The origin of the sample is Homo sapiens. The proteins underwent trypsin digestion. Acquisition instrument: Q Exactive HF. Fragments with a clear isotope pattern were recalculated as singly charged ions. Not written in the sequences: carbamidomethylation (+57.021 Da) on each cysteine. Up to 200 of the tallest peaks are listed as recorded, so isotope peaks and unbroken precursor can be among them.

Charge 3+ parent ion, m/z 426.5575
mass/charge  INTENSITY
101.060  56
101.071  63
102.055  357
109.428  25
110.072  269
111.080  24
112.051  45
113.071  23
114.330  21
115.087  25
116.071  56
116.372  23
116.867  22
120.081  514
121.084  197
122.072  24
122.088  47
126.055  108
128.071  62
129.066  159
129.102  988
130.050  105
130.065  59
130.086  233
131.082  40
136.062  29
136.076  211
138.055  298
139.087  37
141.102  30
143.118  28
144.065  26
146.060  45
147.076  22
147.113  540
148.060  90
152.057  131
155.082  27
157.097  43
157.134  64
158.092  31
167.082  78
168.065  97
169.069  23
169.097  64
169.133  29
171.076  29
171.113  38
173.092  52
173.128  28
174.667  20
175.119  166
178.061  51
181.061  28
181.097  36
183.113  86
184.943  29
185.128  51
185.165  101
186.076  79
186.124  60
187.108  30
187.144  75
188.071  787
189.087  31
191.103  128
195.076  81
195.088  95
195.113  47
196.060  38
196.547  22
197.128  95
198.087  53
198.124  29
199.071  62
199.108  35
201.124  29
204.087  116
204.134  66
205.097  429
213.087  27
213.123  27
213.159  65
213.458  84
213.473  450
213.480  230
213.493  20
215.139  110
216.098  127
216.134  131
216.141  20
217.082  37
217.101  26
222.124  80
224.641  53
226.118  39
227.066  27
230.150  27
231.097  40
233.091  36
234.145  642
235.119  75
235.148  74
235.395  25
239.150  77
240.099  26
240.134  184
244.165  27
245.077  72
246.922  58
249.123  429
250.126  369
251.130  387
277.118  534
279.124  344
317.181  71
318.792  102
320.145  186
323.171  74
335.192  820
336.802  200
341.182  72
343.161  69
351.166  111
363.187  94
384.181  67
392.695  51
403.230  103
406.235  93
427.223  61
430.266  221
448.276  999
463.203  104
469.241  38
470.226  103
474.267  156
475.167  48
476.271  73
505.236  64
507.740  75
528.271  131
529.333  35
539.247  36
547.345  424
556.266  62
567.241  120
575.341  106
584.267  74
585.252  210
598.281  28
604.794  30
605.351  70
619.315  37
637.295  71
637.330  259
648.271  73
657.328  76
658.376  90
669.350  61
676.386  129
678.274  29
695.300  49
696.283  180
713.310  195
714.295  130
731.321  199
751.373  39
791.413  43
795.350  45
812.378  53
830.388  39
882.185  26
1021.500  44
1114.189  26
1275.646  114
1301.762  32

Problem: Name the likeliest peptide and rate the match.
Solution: QKTEDEVLTSK, 99%

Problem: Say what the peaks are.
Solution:
ion	m/z
y1+	147.11
y2+	234.15
y3+	335.19
y4+	448.28
y4++	224.64
y5+	547.35
y6+	676.39
y7+	791.41
y9+	1021.50
b6+	731.32
b7+	830.39
y1-H2O+	129.10
y1-NH3+	130.09
y2-H2O+	216.13
y3-H2O+	317.18
y4-H2O+	430.27
y5-H2O+	529.33
y6-H2O+	658.38
b2-H2O+	239.15
b2-NH3+	240.13
b2-H2O++	120.08
b3-NH3+	341.18
b4-H2O+	469.24
b4-NH3+	470.23
b5-H2O+	584.27
b5-NH3+	585.25
b6-H2O+	713.31
b6-NH3+	714.30
b7-H2O+	812.38
a1+	101.07
internal-TEDE	475.17
E immonium	102.06
y2+ isotope	235.15

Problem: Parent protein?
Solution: Telomerase RNA component interacting RNase (TRIR, Q9BQ61), residues 136 to 146.

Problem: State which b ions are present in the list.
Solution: b6 and b7.

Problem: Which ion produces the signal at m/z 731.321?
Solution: The peak at m/z 731.321 is assigned to b6+, which represents the first 6 residues (QKTEDE), charge 1+.